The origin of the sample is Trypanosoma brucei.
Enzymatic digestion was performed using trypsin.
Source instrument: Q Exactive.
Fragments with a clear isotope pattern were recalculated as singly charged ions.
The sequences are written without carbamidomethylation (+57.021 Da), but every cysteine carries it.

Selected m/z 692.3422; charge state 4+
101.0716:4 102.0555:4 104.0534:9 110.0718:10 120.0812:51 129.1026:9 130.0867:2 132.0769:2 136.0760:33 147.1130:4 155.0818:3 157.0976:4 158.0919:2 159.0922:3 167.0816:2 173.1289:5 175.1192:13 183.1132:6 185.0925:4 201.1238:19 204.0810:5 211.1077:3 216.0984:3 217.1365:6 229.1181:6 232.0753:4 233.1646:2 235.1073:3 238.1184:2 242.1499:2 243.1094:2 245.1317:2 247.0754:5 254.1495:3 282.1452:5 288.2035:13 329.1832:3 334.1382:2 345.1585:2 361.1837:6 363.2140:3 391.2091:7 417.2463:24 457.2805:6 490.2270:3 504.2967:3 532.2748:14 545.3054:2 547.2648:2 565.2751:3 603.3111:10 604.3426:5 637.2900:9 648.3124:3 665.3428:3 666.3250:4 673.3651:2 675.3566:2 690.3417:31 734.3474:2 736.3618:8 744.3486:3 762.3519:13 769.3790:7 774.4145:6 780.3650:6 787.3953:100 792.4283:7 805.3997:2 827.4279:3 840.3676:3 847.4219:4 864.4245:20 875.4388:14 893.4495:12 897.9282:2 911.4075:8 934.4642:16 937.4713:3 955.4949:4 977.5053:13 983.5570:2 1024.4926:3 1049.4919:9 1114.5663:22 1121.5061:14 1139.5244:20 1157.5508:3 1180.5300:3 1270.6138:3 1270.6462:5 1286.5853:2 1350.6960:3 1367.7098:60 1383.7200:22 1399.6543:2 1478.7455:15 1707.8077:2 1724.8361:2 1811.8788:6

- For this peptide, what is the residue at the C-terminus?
  Arginine, i.e. R.

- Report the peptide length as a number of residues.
  The peptide is 24 residues long.

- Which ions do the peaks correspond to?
  * 175.1192 = y1
* 361.1837 = y3
* 490.2270 = y4
* 637.2900 = y5
* 736.3618 = y6
* 864.4245 = y7
* 977.5053 = y8
* 1114.5663 = y9
* 1270.6462 = y11
* 1367.7098 = y12
* 805.3997 = y14²⁺
* 1724.8361 = y15
* 1811.8788 = y16
* 457.2805 = b4
* 604.3426 = b5
* 792.4283 = b7
* 955.4949 = b8
* 1157.5508 = b10
* 1399.6543 = b12
* 158.0919 = y1-NH3
* 1350.6960 = y12-NH3
* 675.3566 = y12-H2O²⁺
* 1478.7455 = y13-NH3
* 1707.8077 = y15-NH3
* 897.9282 = y16-NH3²⁺
* 673.3651 = b6-H2O
* 774.4145 = b7-H2O
* 937.4713 = b8-H2O
* 1139.5244 = b10-H2O
* 129.1026 = GV-CO internal
* 155.0818 = PG internal
* 157.0976 = GV internal
* 216.0984 = SQ internal
* 235.1073 = FS internal
* 242.1499 = QI internal
* 243.1094 = NQ internal
* 254.1495 = PGV internal
* 329.1832 = SQI internal
* 334.1382 = FEG internal
* 391.2091 = PGVH internal
* 504.2967 = PGVHI internal
* 101.0716 = Q immonium
* 102.0555 = E immonium
* 110.0718 = H immonium
* 120.0812 = F immonium
* 136.0760 = Y immonium

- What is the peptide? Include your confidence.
  KSQIFSTYSDNQPGVHIQVFEGER - almost certain, 99%

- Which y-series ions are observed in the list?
  y1, y3, y4, y5, y6, y7, y8, y9, y11, y12, y14, y15 and y16.